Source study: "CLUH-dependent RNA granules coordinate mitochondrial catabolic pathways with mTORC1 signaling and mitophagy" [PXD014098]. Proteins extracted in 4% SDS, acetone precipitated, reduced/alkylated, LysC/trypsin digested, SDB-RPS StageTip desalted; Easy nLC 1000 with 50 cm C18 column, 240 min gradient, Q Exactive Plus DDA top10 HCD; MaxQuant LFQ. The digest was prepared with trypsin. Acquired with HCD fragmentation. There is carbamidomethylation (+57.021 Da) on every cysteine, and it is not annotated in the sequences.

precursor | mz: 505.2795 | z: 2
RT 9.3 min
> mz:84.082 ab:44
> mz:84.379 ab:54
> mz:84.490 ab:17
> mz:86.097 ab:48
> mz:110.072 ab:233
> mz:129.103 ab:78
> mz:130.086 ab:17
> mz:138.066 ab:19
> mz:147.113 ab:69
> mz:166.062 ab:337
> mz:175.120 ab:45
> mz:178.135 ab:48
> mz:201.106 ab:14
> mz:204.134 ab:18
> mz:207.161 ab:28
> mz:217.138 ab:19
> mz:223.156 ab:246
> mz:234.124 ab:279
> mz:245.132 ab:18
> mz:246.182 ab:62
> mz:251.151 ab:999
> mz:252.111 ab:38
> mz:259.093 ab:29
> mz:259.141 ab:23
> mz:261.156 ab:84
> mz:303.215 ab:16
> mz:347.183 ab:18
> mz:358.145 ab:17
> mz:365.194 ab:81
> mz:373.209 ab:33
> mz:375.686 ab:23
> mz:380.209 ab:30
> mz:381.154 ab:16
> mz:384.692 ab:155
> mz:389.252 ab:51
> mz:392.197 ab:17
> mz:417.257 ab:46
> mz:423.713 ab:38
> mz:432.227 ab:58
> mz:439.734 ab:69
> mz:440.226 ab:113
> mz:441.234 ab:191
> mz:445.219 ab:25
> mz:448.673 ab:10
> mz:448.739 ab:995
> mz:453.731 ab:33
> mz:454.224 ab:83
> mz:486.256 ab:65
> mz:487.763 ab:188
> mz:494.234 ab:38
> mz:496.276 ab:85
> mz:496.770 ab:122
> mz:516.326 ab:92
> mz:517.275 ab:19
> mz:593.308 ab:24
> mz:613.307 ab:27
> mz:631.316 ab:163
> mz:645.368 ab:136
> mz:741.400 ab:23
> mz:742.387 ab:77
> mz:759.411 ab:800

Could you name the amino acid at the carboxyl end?
K, lysine.

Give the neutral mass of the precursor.
1008.544 Da, from (m/z − 1.00728) × 2.

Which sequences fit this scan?
  LHNEVNRK [0.99]

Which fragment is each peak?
[(84.082, "immonium K-NH3"), (86.097, "immonium L/I"), (110.072, "immonium H"), (129.103, "y(1)-H2O"), (130.086, "y(1)-NH3"), (147.113, "y(1)"), (223.156, "a(2)"), (251.151, "b(2)"), (252.111, "internal-HN"), (303.215, "y(2)"), (347.183, "b(3)-H2O"), (365.194, "b(3)"), (380.209, "y(6)++"), (381.154, "internal-HNE"), (417.257, "y(3)"), (423.713, "b(7)-NH3++"), (432.227, "b(7)++"), (439.734, "y(7)-H2O++"), (440.226, "y(7)-NH3++"), (448.739, "y(7)++"), (494.234, "b(4)"), (496.276, "precursor-H2O++"), (496.770, "precursor-NH3++"), (516.326, "y(4)"), (593.308, "b(5)"), (645.368, "y(5)"), (741.400, "y(6)-H2O"), (742.387, "y(6)-NH3"), (759.411, "y(6)")]

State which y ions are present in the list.
y1, y2, y3, y4, y5, y6 and y7.

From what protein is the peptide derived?
FAD-linked sulfhydryl oxidase ALR (Gfer, P56213), residues 166 to 173.

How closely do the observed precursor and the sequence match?
Computed m/z 505.2805, giving -2.0 ppm error.